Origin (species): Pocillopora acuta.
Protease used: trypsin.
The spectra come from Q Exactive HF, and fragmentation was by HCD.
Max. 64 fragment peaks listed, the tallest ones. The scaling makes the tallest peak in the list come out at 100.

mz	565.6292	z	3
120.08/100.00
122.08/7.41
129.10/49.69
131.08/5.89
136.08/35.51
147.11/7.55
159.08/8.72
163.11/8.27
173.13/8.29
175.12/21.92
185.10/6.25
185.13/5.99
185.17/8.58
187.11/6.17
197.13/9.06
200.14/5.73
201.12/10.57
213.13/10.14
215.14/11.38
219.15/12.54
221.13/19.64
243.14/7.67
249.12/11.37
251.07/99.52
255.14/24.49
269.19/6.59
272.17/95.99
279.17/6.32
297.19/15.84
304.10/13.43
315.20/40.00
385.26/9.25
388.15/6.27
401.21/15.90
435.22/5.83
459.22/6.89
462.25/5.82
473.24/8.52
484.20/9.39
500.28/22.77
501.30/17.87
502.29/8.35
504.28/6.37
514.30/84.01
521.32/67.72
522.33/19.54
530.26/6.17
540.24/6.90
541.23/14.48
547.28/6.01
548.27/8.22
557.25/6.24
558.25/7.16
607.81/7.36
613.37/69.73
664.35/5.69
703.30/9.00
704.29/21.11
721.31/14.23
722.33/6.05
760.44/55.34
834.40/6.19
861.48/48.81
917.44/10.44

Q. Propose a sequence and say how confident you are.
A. TGDNIGYITFVLEPR - 99%

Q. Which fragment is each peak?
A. 120.08 imm F; 131.08 a2; 136.08 imm Y; 159.08 b2; 175.12 y1; 197.13 IT-H2O internal; 215.14 IT internal; 221.13 TF-CO internal; 243.14 LE internal; 249.12 TF internal; 255.14 y2-NH3; 272.17 y2; 388.15 b4; 401.21 y3; 435.22 GYIT internal; 484.20 b5-NH3; 514.30 y4; 530.26 a6; 540.24 b6-H2O; 541.23 b6-NH3; 558.25 b6; 613.37 y5; 704.29 b7-NH3; 721.31 b7; 760.44 y6; 834.40 b8; 861.48 y7; 917.44 b9-H2O

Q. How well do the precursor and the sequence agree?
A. Theoretical m/z 565.6298; mass error -1.0 ppm.

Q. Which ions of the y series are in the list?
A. y1, y2, y3, y4, y5, y6 and y7.

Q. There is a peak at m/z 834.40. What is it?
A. At m/z 834.40: b8, corresponding to the first 8 residues (TGDNIGYI), charge 1+.